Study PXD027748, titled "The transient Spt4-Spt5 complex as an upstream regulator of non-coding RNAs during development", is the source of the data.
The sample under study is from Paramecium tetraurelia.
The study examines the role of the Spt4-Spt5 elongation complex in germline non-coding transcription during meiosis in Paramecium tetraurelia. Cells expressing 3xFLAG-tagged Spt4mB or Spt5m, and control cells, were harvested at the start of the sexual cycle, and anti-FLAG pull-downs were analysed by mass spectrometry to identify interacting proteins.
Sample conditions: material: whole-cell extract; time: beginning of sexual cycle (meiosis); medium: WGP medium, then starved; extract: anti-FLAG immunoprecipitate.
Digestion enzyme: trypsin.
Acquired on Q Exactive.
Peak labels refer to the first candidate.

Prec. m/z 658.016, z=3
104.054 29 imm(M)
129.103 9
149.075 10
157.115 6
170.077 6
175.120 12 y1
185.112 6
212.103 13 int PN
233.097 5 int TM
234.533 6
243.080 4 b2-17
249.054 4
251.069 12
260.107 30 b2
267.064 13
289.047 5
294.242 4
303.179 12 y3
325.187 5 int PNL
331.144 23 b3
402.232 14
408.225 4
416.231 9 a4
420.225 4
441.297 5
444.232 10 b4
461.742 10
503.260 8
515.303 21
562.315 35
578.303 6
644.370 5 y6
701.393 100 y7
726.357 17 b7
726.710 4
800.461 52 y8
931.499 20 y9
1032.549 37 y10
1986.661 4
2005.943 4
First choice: MQAIAPNLTTMVGELVGAR, 99%
Formula: C84H146N24O26S2
Share of listed intensity explained: 66%
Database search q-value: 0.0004
Observed mass: 1971.026 Da
Order not fixed by the main ion series: M1-Q2, A5-N7, L8-T9, E14-V16, G17-A18